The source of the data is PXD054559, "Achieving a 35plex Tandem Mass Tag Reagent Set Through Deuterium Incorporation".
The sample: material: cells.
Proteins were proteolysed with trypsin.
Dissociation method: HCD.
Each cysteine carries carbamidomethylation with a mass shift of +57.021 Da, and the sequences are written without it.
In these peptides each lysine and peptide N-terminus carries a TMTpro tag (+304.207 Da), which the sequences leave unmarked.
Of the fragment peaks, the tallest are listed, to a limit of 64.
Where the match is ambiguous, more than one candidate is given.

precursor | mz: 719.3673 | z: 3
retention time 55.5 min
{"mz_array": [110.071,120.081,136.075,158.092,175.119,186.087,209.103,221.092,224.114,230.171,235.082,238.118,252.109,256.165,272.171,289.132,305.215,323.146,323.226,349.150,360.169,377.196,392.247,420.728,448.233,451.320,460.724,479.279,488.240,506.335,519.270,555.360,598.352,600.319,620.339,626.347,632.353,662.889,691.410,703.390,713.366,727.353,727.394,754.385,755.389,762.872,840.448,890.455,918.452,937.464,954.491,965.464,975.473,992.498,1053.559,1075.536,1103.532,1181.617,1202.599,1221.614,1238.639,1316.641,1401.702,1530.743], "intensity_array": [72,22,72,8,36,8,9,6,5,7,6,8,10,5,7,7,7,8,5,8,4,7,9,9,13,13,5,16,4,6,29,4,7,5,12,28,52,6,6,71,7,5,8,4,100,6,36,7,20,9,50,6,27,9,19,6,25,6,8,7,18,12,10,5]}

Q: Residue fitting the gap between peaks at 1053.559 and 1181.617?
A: The difference is 128.058, which corresponds to glutamine (Q), residue mass 128.059.

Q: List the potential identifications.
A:
1. SSFEYGQVNHALAAAMR: 0.99

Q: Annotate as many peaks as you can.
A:
- 755.389: b4
- 136.075: immonium Y
- 110.071: immonium H
- 703.390: y7
- 632.353: y6
- 954.491: y9
- 840.448: y8
- 175.119: y1
- 519.270: y5
- 626.347: b3
- 975.473: b6
- 1103.532: b7
- 120.081: immonium F
- 918.452: b5
- 1053.559: y10
- 1238.639: y12
- 479.279: b2
- 448.233: y4
- 1316.641: b9
- 252.109: int NH
- 1401.702: y13
- 392.247: b1
- 420.728: y8^2
- 937.464: y9-NH3
- 209.103: int HA
- 1202.599: b8
- 186.087: int GQ
- 727.394: a4
- 323.146: int NHA
- 349.150: int YGQ
- 158.092: y1-NH3
- 289.132: y2-NH3
- 713.366: prec-H2O^3
- 890.455: b14^2
- 377.196: y3
- 598.352: a3
- 1221.614: y12-NH3
- 305.215: whole tag
- 1075.536: a7
- 1181.617: y11
- 221.092: int YG
- 762.872: b11^2
- 256.165: int ALA
- 1530.743: y14
- 224.114: int NH-CO
- 727.353: b10^2
- 360.169: y3-NH3

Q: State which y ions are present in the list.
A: y1, y3, y4, y5, y6, y7, y8, y9, y10, y11, y12, y13 and y14.

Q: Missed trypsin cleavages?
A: None were missed.

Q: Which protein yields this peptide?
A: Gamma-tubulin complex component 2 (TUBGCP2, Q9BSJ2), residues 281 to 297.